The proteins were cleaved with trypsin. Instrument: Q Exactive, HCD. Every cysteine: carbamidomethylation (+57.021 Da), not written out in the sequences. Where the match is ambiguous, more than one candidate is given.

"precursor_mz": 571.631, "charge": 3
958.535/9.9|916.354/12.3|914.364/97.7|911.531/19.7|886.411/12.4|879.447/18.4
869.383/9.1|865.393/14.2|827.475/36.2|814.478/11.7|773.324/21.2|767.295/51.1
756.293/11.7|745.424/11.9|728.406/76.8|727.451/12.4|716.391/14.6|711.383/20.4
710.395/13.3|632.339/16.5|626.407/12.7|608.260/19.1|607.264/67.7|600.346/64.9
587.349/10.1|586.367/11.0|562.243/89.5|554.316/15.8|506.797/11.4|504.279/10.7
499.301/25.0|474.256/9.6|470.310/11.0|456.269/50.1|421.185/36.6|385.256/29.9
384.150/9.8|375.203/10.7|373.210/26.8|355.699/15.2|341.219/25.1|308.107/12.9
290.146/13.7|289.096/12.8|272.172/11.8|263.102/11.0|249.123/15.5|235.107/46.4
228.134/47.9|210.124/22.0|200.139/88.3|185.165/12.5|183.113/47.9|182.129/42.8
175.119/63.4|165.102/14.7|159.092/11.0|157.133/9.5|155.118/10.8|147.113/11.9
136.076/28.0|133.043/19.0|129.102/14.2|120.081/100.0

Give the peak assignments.
* 200.14 = a2+
* 728.41 = y6+
* 600.35 = y5+
* 175.12 = y1+
* 228.13 = b2+
* 827.48 = y7+
* 385.26 = y3+
* 341.22 = internal IVQ
* 499.30 = y4+
* 210.12 = b2-H2O+
* 773.32 = b7+
* 711.38 = y6-NH3+
* 133.04 = immonium C(cam)
* 355.70 = y6-H2O++
* 710.40 = y6-H2O+
* 886.41 = b8+
* 756.29 = b7-NH3+
* 869.38 = b8-NH3+

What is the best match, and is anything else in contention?
NLCQAEGIVQTNPLR
Estimated probability: 0.99
Competing matches: none close